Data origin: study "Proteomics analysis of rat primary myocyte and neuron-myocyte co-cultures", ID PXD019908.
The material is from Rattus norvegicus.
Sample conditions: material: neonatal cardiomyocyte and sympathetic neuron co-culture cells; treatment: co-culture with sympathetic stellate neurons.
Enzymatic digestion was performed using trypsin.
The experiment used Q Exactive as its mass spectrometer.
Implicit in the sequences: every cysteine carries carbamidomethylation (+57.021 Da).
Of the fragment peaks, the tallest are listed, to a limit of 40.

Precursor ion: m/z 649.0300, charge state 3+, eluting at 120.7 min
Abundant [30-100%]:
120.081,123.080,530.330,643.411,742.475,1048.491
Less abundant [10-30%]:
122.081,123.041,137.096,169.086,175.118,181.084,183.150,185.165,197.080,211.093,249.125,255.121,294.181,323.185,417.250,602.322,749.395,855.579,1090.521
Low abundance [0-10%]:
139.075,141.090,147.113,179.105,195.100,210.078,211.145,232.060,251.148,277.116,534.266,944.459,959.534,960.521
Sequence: FETRPPFSQLVLLLER
How sure: 90%
Close rivals: none close
PTMs: none; Monoisotopic mass: 1944.0833 Da; Precursor mass error: -7.8 ppm; Bond coverage: 8 of 15; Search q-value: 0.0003; Observed mass: 1944.068 Da
Assignments:
120.081  immonium F
175.118  y(1)
249.125  a(2)
277.116  b(2)
417.250  y(3)
530.330  y(4)
534.266  b(4)
602.322  b(10)²⁺
643.411  y(5)
742.475  y(6)
855.579  y(7)
944.459  b(8)-H2O
1090.521  b(9)